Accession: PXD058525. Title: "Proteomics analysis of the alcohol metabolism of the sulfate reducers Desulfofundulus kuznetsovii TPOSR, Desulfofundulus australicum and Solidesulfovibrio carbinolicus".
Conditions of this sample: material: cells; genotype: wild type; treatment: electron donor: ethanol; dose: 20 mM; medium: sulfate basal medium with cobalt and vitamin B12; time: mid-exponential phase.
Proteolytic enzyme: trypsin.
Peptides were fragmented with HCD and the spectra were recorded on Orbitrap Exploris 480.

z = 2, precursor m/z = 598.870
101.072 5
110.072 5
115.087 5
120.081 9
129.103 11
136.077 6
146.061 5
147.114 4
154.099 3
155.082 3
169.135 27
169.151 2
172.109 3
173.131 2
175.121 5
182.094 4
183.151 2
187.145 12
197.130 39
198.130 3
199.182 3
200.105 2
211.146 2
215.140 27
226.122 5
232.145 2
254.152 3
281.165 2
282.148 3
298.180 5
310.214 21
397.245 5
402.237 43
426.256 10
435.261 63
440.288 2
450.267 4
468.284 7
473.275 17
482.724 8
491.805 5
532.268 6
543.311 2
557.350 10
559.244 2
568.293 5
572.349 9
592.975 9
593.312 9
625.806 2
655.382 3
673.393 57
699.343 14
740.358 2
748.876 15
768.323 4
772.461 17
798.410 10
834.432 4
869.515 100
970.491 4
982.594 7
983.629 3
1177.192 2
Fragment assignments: 147.114: y1 | 402.237: y4 | 473.275: y5 | 572.349: y6 | 673.393: y7 | 772.461: y8 | 869.515: y9 | 435.261: y9(2+) | 982.594: y10 | 491.805: y10(2+) | 215.140: b2 | 129.103: y1-H2O | 655.382: y7-H2O | 426.256: y9-H2O(2+) | 197.130: b2-H2O | 310.214: b3-H2O | 187.145: a2 | 155.082: int PG | 183.151: int IP-CO | 211.146: int IP | 226.122: int APG | 298.180: int PVT | 397.245: int PVTV | 468.284: int PVTVA
Proposed peptide: LTIPVTVAPGTK
ID confidence: near certain
Formula: C55H97N13O16
Monoisotopic mass: 1195.7176 Da
Intensity explained: 68%
Bonds covered: 8 of 11
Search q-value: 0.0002